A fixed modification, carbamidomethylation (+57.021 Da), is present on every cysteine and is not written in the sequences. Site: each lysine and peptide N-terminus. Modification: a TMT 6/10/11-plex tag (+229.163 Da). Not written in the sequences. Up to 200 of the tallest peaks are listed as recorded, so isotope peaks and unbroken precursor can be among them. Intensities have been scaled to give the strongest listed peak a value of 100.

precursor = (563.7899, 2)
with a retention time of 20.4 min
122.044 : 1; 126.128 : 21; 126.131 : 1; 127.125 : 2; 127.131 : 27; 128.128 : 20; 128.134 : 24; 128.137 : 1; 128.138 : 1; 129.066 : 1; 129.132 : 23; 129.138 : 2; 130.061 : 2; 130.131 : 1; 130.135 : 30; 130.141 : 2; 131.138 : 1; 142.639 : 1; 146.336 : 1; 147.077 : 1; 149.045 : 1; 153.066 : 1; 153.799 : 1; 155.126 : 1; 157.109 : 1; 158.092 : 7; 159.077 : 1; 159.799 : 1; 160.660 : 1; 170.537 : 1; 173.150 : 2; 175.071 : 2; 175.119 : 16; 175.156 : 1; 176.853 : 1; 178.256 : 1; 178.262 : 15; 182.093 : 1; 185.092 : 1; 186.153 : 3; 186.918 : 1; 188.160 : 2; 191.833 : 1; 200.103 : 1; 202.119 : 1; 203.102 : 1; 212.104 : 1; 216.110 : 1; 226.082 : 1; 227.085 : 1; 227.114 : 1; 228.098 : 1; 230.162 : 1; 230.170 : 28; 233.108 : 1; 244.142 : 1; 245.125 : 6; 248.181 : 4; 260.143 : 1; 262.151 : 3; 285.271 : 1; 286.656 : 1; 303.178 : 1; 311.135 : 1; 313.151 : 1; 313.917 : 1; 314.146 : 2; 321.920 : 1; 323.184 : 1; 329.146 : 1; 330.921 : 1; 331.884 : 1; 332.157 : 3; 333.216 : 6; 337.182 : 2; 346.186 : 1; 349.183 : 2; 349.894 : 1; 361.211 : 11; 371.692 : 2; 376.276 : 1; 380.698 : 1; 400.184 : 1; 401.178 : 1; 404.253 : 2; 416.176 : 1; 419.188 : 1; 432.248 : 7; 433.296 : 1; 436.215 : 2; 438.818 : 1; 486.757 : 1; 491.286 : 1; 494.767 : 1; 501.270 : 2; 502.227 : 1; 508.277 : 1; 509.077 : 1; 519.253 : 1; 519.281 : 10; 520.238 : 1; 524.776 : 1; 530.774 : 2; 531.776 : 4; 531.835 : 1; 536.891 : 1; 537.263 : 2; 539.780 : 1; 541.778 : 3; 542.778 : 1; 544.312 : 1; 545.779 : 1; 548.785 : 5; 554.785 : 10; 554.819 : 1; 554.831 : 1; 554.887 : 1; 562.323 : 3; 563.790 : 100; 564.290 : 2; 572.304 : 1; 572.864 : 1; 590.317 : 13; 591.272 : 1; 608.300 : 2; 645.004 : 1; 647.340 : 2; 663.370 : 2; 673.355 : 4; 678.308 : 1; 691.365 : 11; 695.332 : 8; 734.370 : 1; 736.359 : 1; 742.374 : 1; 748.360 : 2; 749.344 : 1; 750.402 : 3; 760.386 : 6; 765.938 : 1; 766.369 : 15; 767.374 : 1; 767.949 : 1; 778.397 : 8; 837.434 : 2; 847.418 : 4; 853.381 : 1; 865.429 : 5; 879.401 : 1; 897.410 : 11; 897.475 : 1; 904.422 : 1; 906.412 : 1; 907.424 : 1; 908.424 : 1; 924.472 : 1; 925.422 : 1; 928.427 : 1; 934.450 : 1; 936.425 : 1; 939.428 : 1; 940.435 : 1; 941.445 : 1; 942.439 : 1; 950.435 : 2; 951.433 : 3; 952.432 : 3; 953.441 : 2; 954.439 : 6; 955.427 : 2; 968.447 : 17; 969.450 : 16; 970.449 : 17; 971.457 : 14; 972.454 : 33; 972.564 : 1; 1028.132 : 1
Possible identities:
1. MASATSSSR, 99%
Calculated monoisotopic mass: 1125.5651 Da
Error: +0.1 ppm
Explained intensity: 66%
Measured neutral mass: 1125.565 Da
Order not fixed by the main ion series: none
Fragment assignments:
175.119 → y1+
262.151 → y2+
349.183 → y3+
436.215 → y4+
537.263 → y5+
608.300 → y6+
695.332 → y7+
766.369 → y8+
361.211 → b1+
432.248 → b2+
519.281 → b3+
590.317 → b4+
691.365 → b5+
778.397 → b6+
865.429 → b7+
157.109 → y1-H2O+
158.092 → y1-NH3+
244.142 → y2-H2O+
245.125 → y2-NH3+
332.157 → y3-NH3+
419.188 → y4-NH3+
519.253 → y5-H2O+
520.238 → y5-NH3+
591.272 → y6-NH3+
678.308 → y7-NH3+
748.360 → y8-H2O+
749.344 → y8-NH3+
501.270 → b3-H2O+
572.304 → b4-H2O+
673.355 → b5-H2O+
760.386 → b6-H2O+
847.418 → b7-H2O+
934.450 → b8-H2O+
333.216 → a1+
404.253 → a2+
491.286 → a3+
562.323 → a4+
663.370 → a5+
750.402 → a6+
837.434 → a7+
554.785 → precursor-H2O++
563.790 → precursor++
147.077 → internal SS-CO
159.077 → internal AS
175.071 → internal SS
230.170 → tag ion
126.128 → reporter ion
126.131 → reporter ion
127.125 → reporter ion
127.131 → reporter ion
128.128 → reporter ion
128.134 → reporter ion
128.137 → reporter ion
128.138 → reporter ion
129.132 → reporter ion
129.138 → reporter ion
130.131 → reporter ion
130.135 → reporter ion
130.141 → reporter ion
131.138 → reporter ion
564.290 → precursor++ M+1
767.374 → y8+ M+1

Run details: Species: Cricetulus griseus. The proteins underwent trypsin digestion. Instrument: Orbitrap Fusion Lumos; fragmentation: HCD.